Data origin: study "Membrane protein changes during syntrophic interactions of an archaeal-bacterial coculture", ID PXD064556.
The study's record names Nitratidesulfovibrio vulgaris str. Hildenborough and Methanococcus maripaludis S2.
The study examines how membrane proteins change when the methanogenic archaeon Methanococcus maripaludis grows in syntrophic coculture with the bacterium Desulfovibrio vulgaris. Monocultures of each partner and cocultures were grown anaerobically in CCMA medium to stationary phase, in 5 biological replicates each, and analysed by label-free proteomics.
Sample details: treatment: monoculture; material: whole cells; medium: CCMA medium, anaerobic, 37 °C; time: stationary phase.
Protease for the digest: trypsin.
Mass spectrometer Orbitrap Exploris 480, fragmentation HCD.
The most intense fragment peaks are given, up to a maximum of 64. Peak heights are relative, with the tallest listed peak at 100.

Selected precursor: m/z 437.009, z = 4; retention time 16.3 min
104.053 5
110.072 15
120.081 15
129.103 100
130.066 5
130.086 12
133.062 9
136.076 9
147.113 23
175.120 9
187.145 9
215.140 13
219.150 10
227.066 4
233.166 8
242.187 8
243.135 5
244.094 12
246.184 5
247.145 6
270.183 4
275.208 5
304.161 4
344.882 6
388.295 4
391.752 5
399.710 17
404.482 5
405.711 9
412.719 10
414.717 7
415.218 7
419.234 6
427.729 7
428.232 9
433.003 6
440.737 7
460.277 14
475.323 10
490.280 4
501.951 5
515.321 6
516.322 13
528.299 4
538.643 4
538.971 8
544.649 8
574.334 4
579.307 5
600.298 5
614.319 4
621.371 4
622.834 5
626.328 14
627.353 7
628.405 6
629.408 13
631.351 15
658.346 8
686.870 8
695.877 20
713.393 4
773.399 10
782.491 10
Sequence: IKIENDLHGHISLKK - high, 99%
Molecular formula: C78H133N23O22; Calculated monoisotopic mass: 1743.9996 Da; Measured neutral mass: 1744.007 Da; Order taken from the database: G9-H10
Peak identities: 147.113 (y(1)), 275.208 (y(2)), 388.295 (y(3)), 475.323 (y(4)), 782.491 (y(7)), 391.752 (y(7)^2), 460.277 (y(8)^2), 344.882 (y(9)^3), 574.334 (y(10)^2), 631.351 (y(11)^2), 695.877 (y(12)^2), 501.951 (y(13)^3), 544.649 (y(14)^3), 242.187 (b(2)), 713.393 (b(6)), 579.307 (b(10)^2), 129.103 (y(1)-H2O), 130.086 (y(1)-NH3), 622.834 (y(11)-NH3^2), 686.870 (y(12)-H2O^2), 110.072 (H immonium)